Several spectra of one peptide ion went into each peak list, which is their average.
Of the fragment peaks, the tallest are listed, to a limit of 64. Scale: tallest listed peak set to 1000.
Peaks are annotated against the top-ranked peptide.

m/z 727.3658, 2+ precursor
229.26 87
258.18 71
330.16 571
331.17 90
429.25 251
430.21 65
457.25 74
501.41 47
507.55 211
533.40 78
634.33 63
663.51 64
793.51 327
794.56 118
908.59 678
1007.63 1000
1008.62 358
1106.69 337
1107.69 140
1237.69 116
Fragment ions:
ion	m/z
y6	793.51
y7	908.59
y8	1007.63
y9	1106.69
y10	1237.69
y2-NH3	258.18
y4-H2O	533.40
b3-H2O	330.16
b4-H2O	429.25
y6 M+1	794.56
y8 M+1	1008.62
y9 M+1	1107.69
Putative peptide: ESMVVDIEEFKK (prob. 0.90)
Calculated monoisotopic mass: 1452.7170 Da; Intensity explained: 85%; Order taken from the database: E1-S2, I7-K12

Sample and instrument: The origin of the sample is Zea mays. Fragmented using HCD. Fragment tolerance: 0.5 m/z.